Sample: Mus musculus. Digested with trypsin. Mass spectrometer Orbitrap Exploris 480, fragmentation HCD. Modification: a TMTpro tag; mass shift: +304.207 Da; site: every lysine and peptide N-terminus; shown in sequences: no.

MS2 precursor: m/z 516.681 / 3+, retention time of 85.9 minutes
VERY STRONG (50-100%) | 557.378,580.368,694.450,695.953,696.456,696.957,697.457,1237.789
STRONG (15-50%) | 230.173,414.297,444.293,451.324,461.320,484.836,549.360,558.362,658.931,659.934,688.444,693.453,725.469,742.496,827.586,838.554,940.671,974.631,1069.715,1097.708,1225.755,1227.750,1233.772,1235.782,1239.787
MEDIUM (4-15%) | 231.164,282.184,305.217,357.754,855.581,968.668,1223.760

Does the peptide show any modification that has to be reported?
No, there is none to report.

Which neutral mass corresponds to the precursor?
1547.021 Da = 3 × (m/z − 1.00728).

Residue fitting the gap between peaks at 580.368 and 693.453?
Taking the difference yields 113.085, in agreement with leucine or isoleucine (L/I), residue mass 113.084.

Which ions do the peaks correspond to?
y1 +K (451.32), y2 +E (580.37), y3 +L (693.45), y6 +PAL (974.63), b1 +R (461.32), b1++ (231.16), b4 +LPA (742.50), b5 +L (855.58), b6 +L (968.67), b6++ (484.84), b7 +E (1097.71), b7++ (549.36), b2-NH3 (557.38), b4-NH3 (725.47), b5-NH3 (838.55), a5 (827.59), a6 (940.67), a7 (1069.72), internal LPA (282.18), whole tag (305.22)

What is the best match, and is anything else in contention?
  RLPALLEK (0.99)

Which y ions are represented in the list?
y1, y2, y3 and y6.

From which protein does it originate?
Inositol 1,4,5-trisphosphate-gated calcium channel ITPR1 (Itpr1, P11881), residues 137 to 144 (not unique: other genes encoding it, 2).

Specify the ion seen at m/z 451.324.
That's y1 at m/z 451.324, in other words the last residue (K), charge 1+.

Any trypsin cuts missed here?
The number of missed sites is 1: after R1.